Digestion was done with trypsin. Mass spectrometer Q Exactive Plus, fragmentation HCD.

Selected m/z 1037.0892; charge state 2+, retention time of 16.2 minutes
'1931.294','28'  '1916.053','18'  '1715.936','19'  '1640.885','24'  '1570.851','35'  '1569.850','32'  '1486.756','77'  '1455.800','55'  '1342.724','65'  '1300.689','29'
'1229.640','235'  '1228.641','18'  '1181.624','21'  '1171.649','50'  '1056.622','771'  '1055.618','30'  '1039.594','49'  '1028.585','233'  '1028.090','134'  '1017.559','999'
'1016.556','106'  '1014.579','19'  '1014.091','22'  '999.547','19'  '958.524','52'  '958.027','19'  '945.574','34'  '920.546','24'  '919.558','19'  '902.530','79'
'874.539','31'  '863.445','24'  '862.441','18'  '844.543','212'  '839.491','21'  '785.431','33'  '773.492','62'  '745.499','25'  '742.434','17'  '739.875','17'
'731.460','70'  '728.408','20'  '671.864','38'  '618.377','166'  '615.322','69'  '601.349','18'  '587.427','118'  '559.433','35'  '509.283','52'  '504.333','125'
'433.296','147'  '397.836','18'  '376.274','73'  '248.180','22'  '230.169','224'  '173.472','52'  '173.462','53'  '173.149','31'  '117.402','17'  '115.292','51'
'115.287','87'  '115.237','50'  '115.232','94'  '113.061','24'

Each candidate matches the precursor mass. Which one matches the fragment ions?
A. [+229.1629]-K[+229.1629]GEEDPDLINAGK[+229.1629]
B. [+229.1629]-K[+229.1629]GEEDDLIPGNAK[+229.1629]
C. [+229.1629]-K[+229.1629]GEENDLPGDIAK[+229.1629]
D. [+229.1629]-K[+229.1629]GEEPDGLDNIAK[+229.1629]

A ([+229.1629]-K[+229.1629]GEEDPDLINAGK[+229.1629]). Count of matched b and y ions: 23 for A, 12 for B, 7 for C and 7 for D.

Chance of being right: 99%
Ions assigned: 376.274 = y(1), 433.296 = y(2), 504.333 = y(3), 618.377 = y(4), 731.460 = y(5), 844.543 = y(6), 1056.622 = y(8), 1171.649 = y(9), 1300.689 = y(10), 1486.756 = y(12), 587.427 = b(1), 773.492 = b(3), 902.530 = b(4), 1017.559 = b(5), 1229.640 = b(7), 615.322 = b(7)++, 1342.724 = b(8), 671.864 = b(8)++, 1455.800 = b(9), 728.408 = b(9)++, 1569.850 = b(10), 785.431 = b(10)++, 1640.885 = b(11), 601.349 = y(4)-NH3, 1039.594 = y(8)-NH3, 999.547 = b(5)-H2O, 559.433 = a(1), 745.499 = a(3), 874.539 = a(4), 1028.090 = prec-H2O++, 1028.585 = prec-NH3++, 230.169 = cleaved tag, 1570.851 = b(10) M+1